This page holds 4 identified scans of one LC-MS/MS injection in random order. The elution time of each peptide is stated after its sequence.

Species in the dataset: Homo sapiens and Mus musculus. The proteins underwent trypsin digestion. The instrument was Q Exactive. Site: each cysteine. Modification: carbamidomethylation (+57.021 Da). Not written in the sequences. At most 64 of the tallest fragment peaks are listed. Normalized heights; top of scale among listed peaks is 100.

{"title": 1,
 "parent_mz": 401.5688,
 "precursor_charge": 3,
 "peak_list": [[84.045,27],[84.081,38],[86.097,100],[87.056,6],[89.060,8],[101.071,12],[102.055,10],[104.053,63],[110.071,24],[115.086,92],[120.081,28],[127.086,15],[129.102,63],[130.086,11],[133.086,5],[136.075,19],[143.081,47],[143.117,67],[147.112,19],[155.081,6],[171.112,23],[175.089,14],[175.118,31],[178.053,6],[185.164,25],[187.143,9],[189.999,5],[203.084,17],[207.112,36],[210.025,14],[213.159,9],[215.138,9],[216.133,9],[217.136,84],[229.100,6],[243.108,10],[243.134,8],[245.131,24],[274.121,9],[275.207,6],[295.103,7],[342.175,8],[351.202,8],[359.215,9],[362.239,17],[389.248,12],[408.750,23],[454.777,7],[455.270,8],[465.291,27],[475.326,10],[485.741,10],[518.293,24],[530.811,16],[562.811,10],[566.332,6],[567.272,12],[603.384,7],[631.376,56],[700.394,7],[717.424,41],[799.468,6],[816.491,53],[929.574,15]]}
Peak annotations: 147.112 = y1 +K; 275.207 = y2 +K; 362.239 = y3 +S; 475.326 = y4 +L; 603.384 = y5 +Q; 717.424 = y6 +N; 359.215 = y6^2; 816.491 = y7 +V; 408.750 = y7^2; 929.574 = y8 +I; 465.291 = y8^2; 530.811 = y9^2 +M; 566.332 = y10^2 +A; 143.081 = b2 +AA; 274.121 = b3 +M; 129.102 = y1-H2O; 130.086 = y1-NH3; 700.394 = y6-NH3; 799.468 = y7-NH3; 115.086 = a2; 175.089 = int AM-CO; 185.164 = int IV-CO; 203.084 = int AM; 213.159 = int IV; 216.133 = int SK; 217.136 = int MI-CO; 243.108 = int NQ; 245.131 = int MI; 342.175 = int VNQ; 84.045 = imm Q-NH3; 84.081 = imm K-NH3; 86.097 = imm L/I; 87.056 = imm N; 101.071 = imm Q; 104.053 = imm M
Peptide candidates:
1. AAMIVNQLSKK (confidence 99%)
RT (min): 63.2

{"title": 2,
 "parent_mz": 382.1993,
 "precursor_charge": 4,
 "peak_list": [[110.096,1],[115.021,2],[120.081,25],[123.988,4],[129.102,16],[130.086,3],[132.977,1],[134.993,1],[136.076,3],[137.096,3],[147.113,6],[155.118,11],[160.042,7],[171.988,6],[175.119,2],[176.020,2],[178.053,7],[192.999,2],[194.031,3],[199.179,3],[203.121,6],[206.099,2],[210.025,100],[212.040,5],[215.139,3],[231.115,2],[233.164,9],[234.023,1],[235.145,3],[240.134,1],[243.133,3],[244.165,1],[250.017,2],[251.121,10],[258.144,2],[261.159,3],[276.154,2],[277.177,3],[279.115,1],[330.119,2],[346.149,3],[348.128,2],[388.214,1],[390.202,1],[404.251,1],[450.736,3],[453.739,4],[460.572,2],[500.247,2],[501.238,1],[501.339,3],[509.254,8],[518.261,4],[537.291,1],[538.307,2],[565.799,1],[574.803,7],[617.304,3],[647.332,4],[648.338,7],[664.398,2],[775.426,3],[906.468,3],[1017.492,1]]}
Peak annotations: 147.113 = y1 +K; 276.154 = y2 +E; 404.251 = y3 +K; 647.332 = y5 +NE; 775.426 = y6 +K; 388.214 = y6^2; 906.468 = y7 +M; 453.739 = y7^2; 518.261 = y8^2 +E; 574.803 = y9^2 +L; 648.338 = y10^2 +F; 231.115 = b2 +VM; 129.102 = y1-H2O; 130.086 = y1-NH3; 258.144 = y2-H2O; 1017.492 = y8-H2O; 509.254 = y8-H2O^2; 565.799 = y9-H2O^2; 617.304 = b10-NH3^2; 203.121 = a2; 390.202 = int FLE; 120.081 = imm F
Peptide candidates:
1. VMFLEMKNEKEK (confidence 99%)
RT (min): 75.5

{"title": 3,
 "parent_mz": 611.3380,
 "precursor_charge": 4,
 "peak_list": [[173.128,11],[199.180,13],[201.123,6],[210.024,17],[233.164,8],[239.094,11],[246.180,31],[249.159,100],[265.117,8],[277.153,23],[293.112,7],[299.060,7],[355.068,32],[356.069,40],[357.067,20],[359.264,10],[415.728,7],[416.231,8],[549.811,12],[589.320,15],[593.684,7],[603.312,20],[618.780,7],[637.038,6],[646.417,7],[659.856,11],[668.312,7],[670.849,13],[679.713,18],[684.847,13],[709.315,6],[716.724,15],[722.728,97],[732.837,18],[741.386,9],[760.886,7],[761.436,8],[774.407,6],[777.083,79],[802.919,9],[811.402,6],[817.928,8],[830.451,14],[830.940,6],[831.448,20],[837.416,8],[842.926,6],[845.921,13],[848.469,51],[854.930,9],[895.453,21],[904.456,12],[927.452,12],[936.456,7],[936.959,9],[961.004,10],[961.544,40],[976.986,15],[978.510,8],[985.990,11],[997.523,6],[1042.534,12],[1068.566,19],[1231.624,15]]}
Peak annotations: 246.180 = y2 +VK; 359.264 = y3 +I; 646.417 = y6 +TSV; 761.436 = y7 +D; 848.469 = y8 +S; 961.544 = y9 +I; 549.811 = y10^2 +H; 593.684 = y16^3; 679.713 = y18^3 +EE; 722.728 = y19^3 +E; 777.083 = y20^3 +Y; 277.153 = b2 +LY; 741.386 = b12^2; 1042.534 = b18^2; 830.451 = y8-H2O; 831.448 = y8-NH3; 415.728 = y8-H2O^2; 416.231 = y8-NH3^2; 249.159 = a2; 173.128 = int IS-CO; 201.123 = int IS; 265.117 = int YE-CO; 293.112 = int YE
Peptide candidates:
1. LYEEEIRVLQAHISDTSVIVK (confidence 99%)
RT (min): 135.6

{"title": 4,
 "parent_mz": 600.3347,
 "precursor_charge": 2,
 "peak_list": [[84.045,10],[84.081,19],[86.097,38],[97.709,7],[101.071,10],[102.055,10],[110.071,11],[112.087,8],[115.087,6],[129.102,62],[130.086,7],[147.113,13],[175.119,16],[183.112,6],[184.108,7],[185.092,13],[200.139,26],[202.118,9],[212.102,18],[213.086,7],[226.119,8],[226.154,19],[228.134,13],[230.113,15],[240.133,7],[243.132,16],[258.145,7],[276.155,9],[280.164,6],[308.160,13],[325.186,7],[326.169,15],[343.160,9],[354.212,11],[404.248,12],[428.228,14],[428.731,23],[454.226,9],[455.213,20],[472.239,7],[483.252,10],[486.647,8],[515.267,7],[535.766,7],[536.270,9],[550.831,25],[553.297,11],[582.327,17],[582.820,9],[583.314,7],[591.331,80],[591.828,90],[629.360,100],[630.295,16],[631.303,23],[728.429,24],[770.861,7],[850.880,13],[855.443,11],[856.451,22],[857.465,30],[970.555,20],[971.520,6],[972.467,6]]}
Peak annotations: 147.113 = y1 +K; 276.155 = y2 +E; 404.248 = y3 +K; 629.360 = y5 +PQ; 728.429 = y6 +V; 857.465 = y7 +E; 970.555 = y8 +L; 230.113 = b2 +QT; 472.239 = b4 +LE; 129.102 = y1-H2O; 130.086 = y1-NH3; 258.145 = y2-H2O; 212.102 = b2-H2O; 213.086 = b2-NH3; 325.186 = b3-H2O; 326.169 = b3-NH3; 454.226 = b4-H2O; 455.213 = b4-NH3; 553.297 = b5-H2O; 101.071 = a1; 202.118 = a2; 591.331 = precursor-H2O^2; 226.119 = int PQ; 243.132 = int LE; 354.212 = int PQK; 483.252 = int PQKE; 84.045 = imm E-H2O; 84.081 = imm K-NH3; 86.097 = imm L/I; 102.055 = imm E; 591.828 = precursor-H2O^2 M+1
Peptide candidates:
1. QTLEVPQKEK (confidence 99%)
RT (min): 41.5